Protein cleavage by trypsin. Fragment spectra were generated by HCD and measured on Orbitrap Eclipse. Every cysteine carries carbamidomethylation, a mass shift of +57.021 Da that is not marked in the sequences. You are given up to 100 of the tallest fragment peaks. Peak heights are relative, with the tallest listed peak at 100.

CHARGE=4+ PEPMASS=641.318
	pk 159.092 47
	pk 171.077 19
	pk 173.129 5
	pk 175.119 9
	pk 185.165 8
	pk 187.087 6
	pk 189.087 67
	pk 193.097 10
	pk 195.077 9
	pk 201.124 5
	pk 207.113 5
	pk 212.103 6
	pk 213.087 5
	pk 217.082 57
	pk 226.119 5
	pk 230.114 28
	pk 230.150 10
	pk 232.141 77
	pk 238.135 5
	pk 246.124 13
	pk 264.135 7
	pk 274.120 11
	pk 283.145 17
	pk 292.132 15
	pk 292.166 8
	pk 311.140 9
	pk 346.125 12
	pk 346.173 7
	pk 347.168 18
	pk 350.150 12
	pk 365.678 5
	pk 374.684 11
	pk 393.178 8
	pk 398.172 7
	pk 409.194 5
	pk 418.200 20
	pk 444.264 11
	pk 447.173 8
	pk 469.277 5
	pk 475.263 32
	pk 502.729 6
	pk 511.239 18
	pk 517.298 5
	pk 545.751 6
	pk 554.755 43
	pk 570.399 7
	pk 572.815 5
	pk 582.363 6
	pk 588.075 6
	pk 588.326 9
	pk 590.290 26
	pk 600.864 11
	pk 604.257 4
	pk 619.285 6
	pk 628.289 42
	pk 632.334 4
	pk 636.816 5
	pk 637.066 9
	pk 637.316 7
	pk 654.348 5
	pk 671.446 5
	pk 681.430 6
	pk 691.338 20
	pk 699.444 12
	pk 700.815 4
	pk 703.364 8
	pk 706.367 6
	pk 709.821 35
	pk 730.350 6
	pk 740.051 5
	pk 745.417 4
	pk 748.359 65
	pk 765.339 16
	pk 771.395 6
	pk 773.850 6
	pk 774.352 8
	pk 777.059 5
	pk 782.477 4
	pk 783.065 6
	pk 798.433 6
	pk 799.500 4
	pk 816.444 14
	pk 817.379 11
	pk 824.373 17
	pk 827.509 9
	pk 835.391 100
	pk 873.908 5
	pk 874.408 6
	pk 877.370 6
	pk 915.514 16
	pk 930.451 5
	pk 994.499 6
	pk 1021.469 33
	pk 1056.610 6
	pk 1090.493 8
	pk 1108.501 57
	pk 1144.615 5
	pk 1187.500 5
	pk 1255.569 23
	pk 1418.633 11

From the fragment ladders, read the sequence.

A neutral mass of 2561.243 Da follows from the precursor at m/z 641.318 with charge 4+.

Start at 19.018 (water plus a proton) and follow the y series from the C-terminus:
y1 175.119: +156.101 = R
y2 232.141: +57.022 = G
y3 347.168: +115.027 = D
y4 475.263: +128.095 = K
y5 590.290: +115.027 = D
y6 691.338: +101.048 = T
y7 748.359: +57.021 = G
y8 835.391: +87.032 = S
y9 1021.469: +186.078 = W
y10 1108.501: +87.032 = S
y11 1255.569: +147.068 = F
y12 1418.633: +163.064 = Y
Mass difference, last y ion to MH+: 1143.62 = an unassigned stretch

Beginning at a proton (1.007), read the b ions from the N-terminus:
b2 217.082: +216.075 = a gap consistent with D + T, or E + S
b3 346.125: +129.043 = E
b4 447.173: +101.048 = T
b6 703.364: +256.191 = maybe K + K
b7 816.444: +113.080 = L/I
b8 915.514: +99.070 = V
b10 1144.615: +229.101 = a gap consistent with Q + T

Partial sequence: <216.075>ET<256.191>LV<229.101>YFSWSGTDKDGR. L is written for L/I.

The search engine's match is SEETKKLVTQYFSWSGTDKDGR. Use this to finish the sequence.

- SE: calculated 216.075, observed 216.075
- KK: calculated 256.190, observed 256.191
- TQ: calculated 229.106, observed 229.101
Total: 2561.240 Da calculated, 2561.243 Da from the precursor.

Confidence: 0.99
Marked peaks: 159.092 [y4+++], 173.129 [int(VT-CO)], 175.119 [y1], 189.087 [a2], 201.124 [int(VT)], 212.103 [int(TQ-H2O)], 217.082 [b2], 230.114 [int(TQ)], 230.150 [int(TK)], 232.141 [y2], 238.135 [y4++], 246.124 [int(SW-CO)], 274.120 [int(SW)], 283.145 [int(YF-CO)], 311.140 [int(YF)], 346.125 [b3], 346.173 [y6++], 347.168 [y3], 365.678 [y7-H2O++], 374.684 [y7++], 393.178 [int(TQY)], 398.172 [int(YFS)], 409.194 [y8-H2O++], 418.200 [y8++], 447.173 [b4], 475.263 [y4], 502.729 [y9-NH3++], 511.239 [y9++], 545.751 [y10-H2O++], 554.755 [y10++], 572.815 [b10++], 590.290 [y5], 619.285 [y11-H2O++], 628.289 [y11++], 636.816 [precursor-H2O++++], 637.066 [precursor-NH3++++], 637.316 [precursor-NH3++++ isotope], 654.348 [b11++], 691.338 [y6], 700.815 [y12-H2O++], 703.364 [b6], 709.821 [y12++], 730.350 [y7-H2O], 748.359 [y7], 765.339 [y13-NH3++], 771.395 [b13++], 773.850 [y13++], 774.352 [y13++ isotope], 798.433 [b7-H2O], 816.444 [b7], 817.379 [y8-H2O], 824.373 [y14++], 835.391 [y8], 873.908 [y15++], 874.408 [y15++ isotope], 915.514 [b8], 930.451 [y16++], 994.499 [y17++], 1021.469 [y9], 1090.493 [y10-H2O], 1108.501 [y10], 1144.615 [b10], 1255.569 [y11], 1418.633 [y12]